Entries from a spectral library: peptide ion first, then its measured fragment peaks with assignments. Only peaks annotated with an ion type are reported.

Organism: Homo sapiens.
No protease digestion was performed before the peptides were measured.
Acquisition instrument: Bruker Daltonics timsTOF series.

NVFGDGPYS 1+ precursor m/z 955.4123
320.117(7) int(FGD)
361.182(5) b3
366.163(21) y3
405.169(12) y4-H2O
423.180(21) y4
538.205(22) y5
577.217(9) y6-H2O
590.252(37) b6
595.231(48) y6
659.308(11) a7
687.303(20) b7
724.288(27) y7-H2O
742.299(100) y7
833.339(22) b8-NH3
850.366(33) b8
Assignment confidence: 99%

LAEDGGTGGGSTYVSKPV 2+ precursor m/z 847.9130
215.133(2) y2
343.230(6) y3
429.192(2) b4
430.264(9) y4
478.266(3) int(YVSK)
529.328(17) y5
543.234(6) b6
626.275(6) b7-H2O
644.284(7) b7
692.396(3) y6
701.311(3) b8
740.849(2) b16^2+
838.906(3) prec-H2O^2+
880.469(2) y8
937.489(10) y9
985.424(8) b12-H2O
994.514(3) y10
1003.421(4) b12
1051.541(15) y11
1138.485(4) a13
1148.479(3) b13-H2O
1152.587(10) y12
1166.489(5) b13
1209.592(7) y13
1247.551(8) b14-H2O
1265.576(23) b14
1334.591(5) b15-H2O
1352.595(13) b15
1381.653(6) y15
1462.652(4) b16-H2O
1480.681(3) b16
1510.703(17) y16
1694.812(100) prec
Assignment confidence: 99%

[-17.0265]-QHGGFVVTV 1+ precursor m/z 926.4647
304.159(3) int(GFV)
306.115(3) b3
363.136(16) b4
482.208(46) a5
510.204(82) b5
581.277(48) a6
591.254(2) b6-H2O
609.273(100) b6
678.376(4) y7
680.348(19) a7
708.339(53) b7
781.384(2) a8
791.377(31) b8-H2O
809.389(10) b8
908.454(5) prec-H2O
Assignment confidence: 99%

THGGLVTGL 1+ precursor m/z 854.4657
327.199(6) int(GGLV)
353.151(24) b4
438.240(27) a5
466.235(58) b5
537.308(26) a6
547.291(20) b6-H2O
565.302(100) b6
616.362(10) y7
648.340(21) b7-H2O
666.349(47) b7
695.383(4) a8
723.372(36) b8
735.408(6) y8-H2O
753.418(29) y8
836.446(28) prec-H2O
Assignment confidence: 99%

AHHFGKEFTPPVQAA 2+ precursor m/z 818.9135
272.121(1) y3-NH3
325.183(1) int(PVQ)
328.148(1) b3-H2O
346.159(4) b3
422.237(2) int(PPVQ)
485.269(3) y5
576.770(2) b10^2+
582.319(41) y6
665.831(3) b12-H2O^2+
674.838(7) b12^2+
678.340(3) b6
683.373(5) y7
1027.499(2) a9
1037.495(12) b9-H2O
1055.496(16) b9
1134.545(6) b10-H2O
1144.594(2) y11
1152.546(3) b10
1291.659(7) y12
1348.668(3) b12
1428.705(17) y13
1458.706(7) b13-H2O
1476.732(21) b13
1519.760(4) a14
1547.760(27) b14
1636.813(100) prec
Assignment confidence: 99%